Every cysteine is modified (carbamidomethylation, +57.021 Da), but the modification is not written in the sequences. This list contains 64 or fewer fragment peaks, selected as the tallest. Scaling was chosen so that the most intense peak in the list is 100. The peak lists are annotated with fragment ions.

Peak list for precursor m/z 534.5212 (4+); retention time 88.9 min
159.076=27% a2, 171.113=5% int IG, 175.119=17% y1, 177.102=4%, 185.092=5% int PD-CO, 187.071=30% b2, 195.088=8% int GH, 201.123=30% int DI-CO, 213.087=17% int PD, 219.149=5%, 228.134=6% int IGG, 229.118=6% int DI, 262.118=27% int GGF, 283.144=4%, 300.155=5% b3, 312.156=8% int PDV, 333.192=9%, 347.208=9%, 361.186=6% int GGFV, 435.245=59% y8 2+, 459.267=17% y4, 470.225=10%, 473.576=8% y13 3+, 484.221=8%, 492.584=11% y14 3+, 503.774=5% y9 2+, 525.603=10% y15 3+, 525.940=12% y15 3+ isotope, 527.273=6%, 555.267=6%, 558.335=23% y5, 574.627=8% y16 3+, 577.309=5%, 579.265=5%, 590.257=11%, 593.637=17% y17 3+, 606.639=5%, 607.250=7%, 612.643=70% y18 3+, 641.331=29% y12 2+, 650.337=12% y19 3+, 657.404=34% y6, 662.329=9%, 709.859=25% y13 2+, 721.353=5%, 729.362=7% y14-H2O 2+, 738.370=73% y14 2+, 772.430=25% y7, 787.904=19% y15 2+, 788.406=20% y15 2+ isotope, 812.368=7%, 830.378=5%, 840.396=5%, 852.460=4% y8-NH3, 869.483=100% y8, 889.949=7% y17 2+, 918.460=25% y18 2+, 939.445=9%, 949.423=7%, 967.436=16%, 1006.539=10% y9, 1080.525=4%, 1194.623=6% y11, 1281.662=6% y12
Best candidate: ADIGGFVGHSSTHPDVVNAVR
P(correct): 99%
Also possible: n/a
Formula: C92H143N29O30
Matched intensity: 84%
Bond coverage: 16 of 20
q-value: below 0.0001

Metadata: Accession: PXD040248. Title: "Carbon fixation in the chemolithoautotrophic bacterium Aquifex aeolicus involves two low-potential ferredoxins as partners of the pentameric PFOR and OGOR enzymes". Organism: Aquifex aeolicus. Conditions of this sample: strain: VF5; material: cells; medium: SME mineral medium with thiosulfate under H2/CO2; time: late exponential phase; extract: total protein extract (5% SDS), S-Trap digestion. Digestion: trypsin. Instrument: Q Exactive, HCD.